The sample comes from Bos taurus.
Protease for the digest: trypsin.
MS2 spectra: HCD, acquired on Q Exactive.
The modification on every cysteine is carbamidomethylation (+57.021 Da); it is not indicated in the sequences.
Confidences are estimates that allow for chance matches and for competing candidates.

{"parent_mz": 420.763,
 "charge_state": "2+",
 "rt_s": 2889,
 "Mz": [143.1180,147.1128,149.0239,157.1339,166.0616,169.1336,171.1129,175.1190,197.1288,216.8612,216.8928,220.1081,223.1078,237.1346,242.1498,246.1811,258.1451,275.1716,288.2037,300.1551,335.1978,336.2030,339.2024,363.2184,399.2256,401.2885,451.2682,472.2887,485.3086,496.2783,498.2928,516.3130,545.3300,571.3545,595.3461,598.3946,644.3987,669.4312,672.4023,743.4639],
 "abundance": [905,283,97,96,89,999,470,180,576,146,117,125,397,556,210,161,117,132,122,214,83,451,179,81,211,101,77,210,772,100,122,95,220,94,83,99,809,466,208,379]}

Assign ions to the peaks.
y1 +K 147.11, y2 +V 246.18, y5 +AEV 545.33, y6 +V 644.40, y7 +V 743.46, b2 +PV 197.13, b5 +VAE 496.28, b6 +V 595.35, a2 169.13, internal VAE 300.16, internal VVAE 399.23

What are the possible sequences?
PVVAEVVK
Certainty: 0.99
Competing matches: none close

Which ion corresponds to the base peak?
That peak, m/z 169.1336, is a2: the first 2 residues (PV), charge 1+, minus CO.